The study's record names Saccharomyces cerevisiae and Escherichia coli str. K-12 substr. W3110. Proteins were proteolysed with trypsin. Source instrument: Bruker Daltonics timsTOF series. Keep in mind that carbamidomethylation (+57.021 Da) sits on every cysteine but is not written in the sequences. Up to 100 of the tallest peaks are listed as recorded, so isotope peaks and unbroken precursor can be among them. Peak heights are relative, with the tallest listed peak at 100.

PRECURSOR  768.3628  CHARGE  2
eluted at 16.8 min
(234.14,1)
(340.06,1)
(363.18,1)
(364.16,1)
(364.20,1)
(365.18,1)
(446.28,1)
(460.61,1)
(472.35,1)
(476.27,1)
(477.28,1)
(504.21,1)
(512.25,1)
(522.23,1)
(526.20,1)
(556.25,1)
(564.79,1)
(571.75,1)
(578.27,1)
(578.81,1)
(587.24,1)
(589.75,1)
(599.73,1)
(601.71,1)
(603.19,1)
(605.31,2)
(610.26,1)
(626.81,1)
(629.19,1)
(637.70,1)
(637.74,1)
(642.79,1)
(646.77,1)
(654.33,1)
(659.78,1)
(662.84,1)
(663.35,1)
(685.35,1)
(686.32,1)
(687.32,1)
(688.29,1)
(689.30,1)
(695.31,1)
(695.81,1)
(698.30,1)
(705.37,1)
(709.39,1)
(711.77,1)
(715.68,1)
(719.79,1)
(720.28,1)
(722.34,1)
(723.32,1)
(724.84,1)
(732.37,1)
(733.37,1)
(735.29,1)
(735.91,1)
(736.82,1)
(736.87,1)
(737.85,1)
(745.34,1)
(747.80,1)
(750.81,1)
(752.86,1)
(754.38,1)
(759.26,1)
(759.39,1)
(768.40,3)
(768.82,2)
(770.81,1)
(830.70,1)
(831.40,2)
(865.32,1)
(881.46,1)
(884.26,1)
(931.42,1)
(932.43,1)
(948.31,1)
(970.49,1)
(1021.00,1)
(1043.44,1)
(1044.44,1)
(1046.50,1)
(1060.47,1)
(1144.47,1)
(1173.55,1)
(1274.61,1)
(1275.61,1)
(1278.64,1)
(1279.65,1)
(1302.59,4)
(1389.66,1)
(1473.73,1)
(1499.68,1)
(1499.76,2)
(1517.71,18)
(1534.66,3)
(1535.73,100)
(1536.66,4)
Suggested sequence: QEQYRPEEIESK (prob. 0.90)
Formula: C65H102N18O25 | Calculated mass: 1534.7264 Da | From protein: Leucine--tRNA ligase (leuS, Q8XBN8) | Protein positions: 2-13 | Measured neutral mass: 1534.711 Da | Residues whose order the peaks leave open: Q1-E2, Q3-R5, P6-E7
Interpreted peaks: 234.14 y2, 363.18 y3, 476.27 y4, 522.23 b8-NH3^2, 578.27 b9-H2O^2, 605.31 y5, 642.79 b10-H2O^2, 686.32 b11-H2O^2, 688.29 b5-NH3, 695.31 b11^2, 695.81 b11^2 isotope, 831.40 y7, 931.42 b7, 970.49 y8-NH3, 1043.44 b8-NH3, 1044.44 b8-NH3 isotope, 1060.47 b8, 1173.55 b9, 1278.64 y10, 1279.65 y10 isotope, 1302.59 b10, 1389.66 y11-H2O, 1535.73 precursor